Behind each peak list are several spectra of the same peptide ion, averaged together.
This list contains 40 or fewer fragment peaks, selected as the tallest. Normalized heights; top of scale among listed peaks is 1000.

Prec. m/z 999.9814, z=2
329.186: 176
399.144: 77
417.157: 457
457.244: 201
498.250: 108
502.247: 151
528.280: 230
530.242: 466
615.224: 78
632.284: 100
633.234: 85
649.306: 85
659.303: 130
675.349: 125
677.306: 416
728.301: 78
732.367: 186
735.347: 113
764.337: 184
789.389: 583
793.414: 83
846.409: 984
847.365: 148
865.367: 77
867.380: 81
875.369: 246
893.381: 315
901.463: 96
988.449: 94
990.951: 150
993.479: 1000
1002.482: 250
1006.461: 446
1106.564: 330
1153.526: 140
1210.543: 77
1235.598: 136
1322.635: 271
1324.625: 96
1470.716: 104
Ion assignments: 993.479: y11, 846.409: y10, 789.389: y9, 530.242: b5, 417.157: b4, 1006.461: b9, 677.306: b6, 1106.564: y12, 893.381: b8, 1322.635: y14, 875.369: b8-H2O, 528.280: y6, 457.244: y5, 732.367: y8, 764.337: b7, 329.186: y3, 502.247: a5, 990.951: precursor-H2O^2, 1153.526: b10, 1235.598: y13, 659.303: b6-H2O, 675.349: y7, 735.347: y15^2, 988.449: b9-H2O, 649.306: a6, 399.144: b4-H2O, 1210.543: b11
Proposed sequence: SAEEIFSEIFGGGFAGAGPR (very strong, 99%)
Modified residues: none
Chemical formula: C90H131N23O29
Intensity explained: 85%
Cleavages seen: 13 of 19
Order not fixed by the main ion series: S1-E4, G16-A17, G18-R20

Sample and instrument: The material is from Zea mays. The data were collected using CID fragmentation.